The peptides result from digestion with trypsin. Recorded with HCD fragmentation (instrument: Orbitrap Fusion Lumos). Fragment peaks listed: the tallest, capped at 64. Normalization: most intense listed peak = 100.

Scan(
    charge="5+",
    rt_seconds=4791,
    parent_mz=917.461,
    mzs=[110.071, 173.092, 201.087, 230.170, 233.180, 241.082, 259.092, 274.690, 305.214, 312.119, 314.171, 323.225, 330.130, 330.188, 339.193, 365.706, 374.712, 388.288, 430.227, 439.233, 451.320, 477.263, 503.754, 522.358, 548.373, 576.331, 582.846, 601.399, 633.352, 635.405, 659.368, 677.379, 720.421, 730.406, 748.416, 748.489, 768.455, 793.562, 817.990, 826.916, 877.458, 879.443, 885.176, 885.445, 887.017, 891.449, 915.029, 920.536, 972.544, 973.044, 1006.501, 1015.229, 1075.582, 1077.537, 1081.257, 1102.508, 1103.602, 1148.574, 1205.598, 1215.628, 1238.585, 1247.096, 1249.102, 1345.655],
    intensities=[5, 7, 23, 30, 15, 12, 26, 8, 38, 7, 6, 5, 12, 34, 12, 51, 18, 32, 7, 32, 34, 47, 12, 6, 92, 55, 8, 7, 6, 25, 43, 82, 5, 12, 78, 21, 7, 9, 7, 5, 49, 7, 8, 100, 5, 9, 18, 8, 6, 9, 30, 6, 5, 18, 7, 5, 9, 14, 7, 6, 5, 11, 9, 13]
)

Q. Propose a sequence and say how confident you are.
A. [TMTpro]-GDVTAEEAAGAS[Phospho]PAK[TMTpro]ANGQENGHVK[TMTpro]S[Phospho]NGDLSPK[TMTpro] [very strong, 99%]

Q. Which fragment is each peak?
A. 451.320 y1; 548.373 y2; 274.690 y2²⁺; 635.405 y3; 748.489 y4; 920.536 y6; 477.263 b2; 576.331 b3; 677.379 b4; 748.416 b5; 877.458 b6; 1006.501 b7; 1077.537 b8; 1148.574 b9; 1205.598 b10; 1103.602 y8-H3PO4; 768.455 y9-H3PO4²⁺; 817.990 y10-H3PO4²⁺; 915.029 y12-H3PO4²⁺; 659.368 b4-H2O; 730.406 b5-H2O; 1345.655 b12-H3PO4; 720.421 a5; 173.092 int TA; 201.087 int AE; 241.082 int EE-H2O; 259.092 int EE; 312.119 int AEE-H2O; 330.130 int AEE; 601.399 int PAK[TMTpro]; 110.071 immonium H; 305.214 cleaved tag